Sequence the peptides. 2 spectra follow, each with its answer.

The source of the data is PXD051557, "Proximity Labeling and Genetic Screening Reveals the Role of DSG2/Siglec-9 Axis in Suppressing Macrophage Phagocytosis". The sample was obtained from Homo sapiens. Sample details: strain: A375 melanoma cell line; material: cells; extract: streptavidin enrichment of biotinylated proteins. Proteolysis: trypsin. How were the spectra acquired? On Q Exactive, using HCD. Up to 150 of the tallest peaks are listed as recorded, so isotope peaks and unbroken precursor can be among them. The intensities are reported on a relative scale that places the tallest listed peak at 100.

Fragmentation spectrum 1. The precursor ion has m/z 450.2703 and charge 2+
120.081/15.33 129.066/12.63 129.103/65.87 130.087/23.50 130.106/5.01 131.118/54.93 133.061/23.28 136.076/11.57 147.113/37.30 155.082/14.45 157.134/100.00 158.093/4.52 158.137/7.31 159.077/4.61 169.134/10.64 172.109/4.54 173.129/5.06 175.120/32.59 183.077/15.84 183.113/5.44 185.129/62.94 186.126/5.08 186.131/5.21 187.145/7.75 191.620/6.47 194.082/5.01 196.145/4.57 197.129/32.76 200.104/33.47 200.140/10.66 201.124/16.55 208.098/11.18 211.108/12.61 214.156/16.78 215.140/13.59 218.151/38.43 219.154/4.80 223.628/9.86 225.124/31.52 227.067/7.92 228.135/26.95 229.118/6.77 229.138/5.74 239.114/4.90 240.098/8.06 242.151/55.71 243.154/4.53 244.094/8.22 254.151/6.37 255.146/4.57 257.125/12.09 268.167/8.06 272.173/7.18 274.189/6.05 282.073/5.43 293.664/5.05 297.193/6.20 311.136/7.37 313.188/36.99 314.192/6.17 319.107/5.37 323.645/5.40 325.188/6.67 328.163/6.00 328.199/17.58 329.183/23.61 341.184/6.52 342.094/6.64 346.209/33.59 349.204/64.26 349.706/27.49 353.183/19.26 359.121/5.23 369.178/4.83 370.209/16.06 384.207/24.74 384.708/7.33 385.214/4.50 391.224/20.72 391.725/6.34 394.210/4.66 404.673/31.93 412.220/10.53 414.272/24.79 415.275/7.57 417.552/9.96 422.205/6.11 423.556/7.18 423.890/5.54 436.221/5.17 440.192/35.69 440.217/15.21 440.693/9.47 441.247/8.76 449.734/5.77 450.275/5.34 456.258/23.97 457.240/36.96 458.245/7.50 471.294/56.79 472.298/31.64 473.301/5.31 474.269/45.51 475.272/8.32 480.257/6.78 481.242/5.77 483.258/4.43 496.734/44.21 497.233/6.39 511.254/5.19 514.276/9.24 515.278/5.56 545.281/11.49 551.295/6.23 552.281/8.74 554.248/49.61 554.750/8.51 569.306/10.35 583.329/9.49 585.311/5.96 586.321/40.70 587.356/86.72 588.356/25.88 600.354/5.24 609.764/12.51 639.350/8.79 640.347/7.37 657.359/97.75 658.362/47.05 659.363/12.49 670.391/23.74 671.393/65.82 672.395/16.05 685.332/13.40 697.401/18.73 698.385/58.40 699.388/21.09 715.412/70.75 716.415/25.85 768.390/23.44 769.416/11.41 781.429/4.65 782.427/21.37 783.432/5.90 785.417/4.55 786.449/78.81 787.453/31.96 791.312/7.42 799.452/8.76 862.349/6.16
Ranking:
1. LAQIQQAK [0.99]
Molecular formula: C39H70N12O12; Residues the ladder does not order: none
What each peak is: y1-H2O = 129.103, y1-NH3 = 130.087, y1-H2O isotope = 130.106, y1 = 147.113, a2 = 157.134, a2 isotope = 158.137, b2 = 185.129, b2 isotope = 186.131, y2-H2O = 200.140, y2-NH3 = 201.124, y2 = 218.151, y2 isotope = 219.154, b3 = 313.188, b3 isotope = 314.192, QQA internal = 328.163, y3-H2O = 328.199, y3-NH3 = 329.183, y3 = 346.209, QIQ internal = 370.209, AQIQ internal = 441.247, y4-H2O = 456.258, y4-NH3 = 457.240, y4-NH3 isotope = 458.245, y4 = 474.269, y4 isotope = 475.272, y5 = 587.356, y5 isotope = 588.356, y6-NH3 = 698.385, y6-NH3 isotope = 699.388, y6 = 715.412, y6 isotope = 716.415, y7-NH3 = 769.416, y7 = 786.449, y7 isotope = 787.453

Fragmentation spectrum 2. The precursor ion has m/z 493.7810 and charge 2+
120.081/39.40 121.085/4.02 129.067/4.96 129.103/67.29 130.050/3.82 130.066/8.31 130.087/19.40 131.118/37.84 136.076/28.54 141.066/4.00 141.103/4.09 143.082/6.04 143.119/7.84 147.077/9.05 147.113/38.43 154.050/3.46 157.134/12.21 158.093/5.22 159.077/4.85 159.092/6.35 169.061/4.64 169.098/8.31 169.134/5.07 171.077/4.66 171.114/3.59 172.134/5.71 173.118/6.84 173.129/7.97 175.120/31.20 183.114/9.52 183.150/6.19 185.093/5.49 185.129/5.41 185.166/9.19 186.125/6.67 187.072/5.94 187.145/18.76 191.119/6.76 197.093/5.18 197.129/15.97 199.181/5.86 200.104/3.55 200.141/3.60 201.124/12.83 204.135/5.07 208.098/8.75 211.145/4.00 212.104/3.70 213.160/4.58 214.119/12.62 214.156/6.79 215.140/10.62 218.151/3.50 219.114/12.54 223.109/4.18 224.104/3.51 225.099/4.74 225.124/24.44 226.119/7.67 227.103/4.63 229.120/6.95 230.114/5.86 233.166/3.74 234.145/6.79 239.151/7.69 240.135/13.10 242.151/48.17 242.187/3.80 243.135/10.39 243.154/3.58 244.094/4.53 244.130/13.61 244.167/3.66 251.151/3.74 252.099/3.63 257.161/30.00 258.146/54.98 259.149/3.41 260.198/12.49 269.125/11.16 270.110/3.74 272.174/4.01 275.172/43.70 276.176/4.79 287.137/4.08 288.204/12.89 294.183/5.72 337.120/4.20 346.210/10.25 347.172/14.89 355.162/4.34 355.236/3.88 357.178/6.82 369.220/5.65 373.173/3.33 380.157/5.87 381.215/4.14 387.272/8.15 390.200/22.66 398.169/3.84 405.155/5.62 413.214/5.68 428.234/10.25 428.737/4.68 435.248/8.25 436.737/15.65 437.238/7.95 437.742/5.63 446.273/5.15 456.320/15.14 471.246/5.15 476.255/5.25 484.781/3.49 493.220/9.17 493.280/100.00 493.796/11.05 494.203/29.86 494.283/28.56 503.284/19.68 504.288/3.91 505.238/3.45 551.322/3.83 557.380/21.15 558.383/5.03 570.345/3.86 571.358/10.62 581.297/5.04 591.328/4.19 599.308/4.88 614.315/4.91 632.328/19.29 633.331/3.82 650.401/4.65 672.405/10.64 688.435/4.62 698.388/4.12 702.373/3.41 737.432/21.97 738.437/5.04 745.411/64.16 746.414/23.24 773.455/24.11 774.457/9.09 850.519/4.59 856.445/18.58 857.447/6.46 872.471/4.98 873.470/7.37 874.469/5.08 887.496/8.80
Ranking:
1. LQLEIDQK [0.99]
Molecular formula: C43H75N11O15; Residues the ladder does not order: none
What each peak is: y1-H2O = 129.103, y1-NH3 = 130.087, y1 = 147.113, a2 = 214.156, b2-NH3 = 225.124, b2 = 242.151, b2 isotope = 243.154, y2-H2O = 257.161, y2-NH3 = 258.146, y2-NH3 isotope = 259.149, y2 = 275.172, y2 isotope = 276.176, b3 = 355.236, IDQ internal = 357.178, y3-NH3 = 373.173, y3 = 390.200, y7-H2O²⁺ = 428.234, y7-H2O²⁺ isotope = 428.737, LEID internal = 471.246, y4 = 503.284, y4 isotope = 504.288, y5-H2O = 614.315, y5 = 632.328, y5 isotope = 633.331, y6 = 745.411, y6 isotope = 746.414, y7-NH3 = 856.445, y7-NH3 isotope = 857.447, y7 = 873.470, y7 isotope = 874.469